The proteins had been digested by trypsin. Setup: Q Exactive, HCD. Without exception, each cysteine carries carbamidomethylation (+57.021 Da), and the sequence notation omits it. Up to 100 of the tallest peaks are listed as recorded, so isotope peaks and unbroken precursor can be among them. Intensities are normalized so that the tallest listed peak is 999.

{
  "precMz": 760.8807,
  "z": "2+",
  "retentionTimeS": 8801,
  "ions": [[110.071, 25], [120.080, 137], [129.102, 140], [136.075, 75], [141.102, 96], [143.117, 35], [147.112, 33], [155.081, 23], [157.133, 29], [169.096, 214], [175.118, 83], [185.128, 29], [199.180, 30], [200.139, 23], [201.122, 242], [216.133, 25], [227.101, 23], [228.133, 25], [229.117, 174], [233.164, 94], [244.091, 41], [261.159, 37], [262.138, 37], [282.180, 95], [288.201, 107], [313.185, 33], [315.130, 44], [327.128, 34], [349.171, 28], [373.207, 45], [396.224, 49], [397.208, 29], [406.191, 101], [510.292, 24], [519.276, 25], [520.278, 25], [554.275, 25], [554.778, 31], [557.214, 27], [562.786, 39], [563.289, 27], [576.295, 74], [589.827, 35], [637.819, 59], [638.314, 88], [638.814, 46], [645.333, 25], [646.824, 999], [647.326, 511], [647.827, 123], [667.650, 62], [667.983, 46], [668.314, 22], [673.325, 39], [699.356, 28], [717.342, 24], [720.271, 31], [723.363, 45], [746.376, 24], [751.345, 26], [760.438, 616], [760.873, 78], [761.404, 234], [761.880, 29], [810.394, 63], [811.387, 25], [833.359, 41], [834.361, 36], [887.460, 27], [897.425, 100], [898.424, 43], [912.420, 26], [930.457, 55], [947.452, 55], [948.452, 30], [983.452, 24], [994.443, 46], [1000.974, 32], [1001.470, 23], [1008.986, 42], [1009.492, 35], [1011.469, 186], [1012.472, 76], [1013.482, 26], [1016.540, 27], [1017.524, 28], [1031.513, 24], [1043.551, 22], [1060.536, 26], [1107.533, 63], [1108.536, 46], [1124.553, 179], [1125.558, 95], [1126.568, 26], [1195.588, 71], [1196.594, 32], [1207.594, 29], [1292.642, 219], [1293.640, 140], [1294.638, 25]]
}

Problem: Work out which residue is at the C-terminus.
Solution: It is aspartate (D).

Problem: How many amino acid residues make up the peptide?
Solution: The peptide has 15 residues.

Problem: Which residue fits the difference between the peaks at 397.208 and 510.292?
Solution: The difference is 113.084, which corresponds to leucine or isoleucine (L/I), residue mass 113.084.

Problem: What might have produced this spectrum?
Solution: VEPALNSSFGLGSKD
Est. probability: 0.99

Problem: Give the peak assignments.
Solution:
ion	m/z
y13++	646.824
y13++ isotope	647.326
a2+	201.122
y13+	1292.642
PA internal	169.096
y10+	1011.469
y11+	1124.553
b2+	229.117
y13+ isotope	1293.640
imm F	120.080
y13++ 2nd isotope	647.827
y4+	406.191
y9+	897.425
PA-CO internal	141.102
PAL internal	282.180
y11+ isotope	1125.558
y13-NH3++	638.314
y10+ isotope	1012.472
y6+	576.295
y12+	1195.588
y11-NH3+	1107.533
y8+	810.394
y13-H2O++	637.819
PALN internal	396.224
y10-NH3+	994.443
y11-NH3+ isotope	1108.536
y13-NH3++ isotope	638.814
y7+	723.363
y9+ isotope	898.424
y2+	262.138
y12+ isotope	1196.594
b4+	397.208
AL-CO internal	157.133
AL internal	185.128
y3+	349.171
y11+ 2nd isotope	1126.568
y10+ 2nd isotope	1013.482
y5+	519.276
SK internal	216.133
y13+ 2nd isotope	1294.638
LN internal	228.133
b5+	510.292
EP internal	227.101
LN-CO internal	200.139

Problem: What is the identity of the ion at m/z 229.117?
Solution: mz=229.117; ion=b2+; description=the first 2 residues (VE), charge 1+

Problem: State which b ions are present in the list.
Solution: b2, b4 and b5.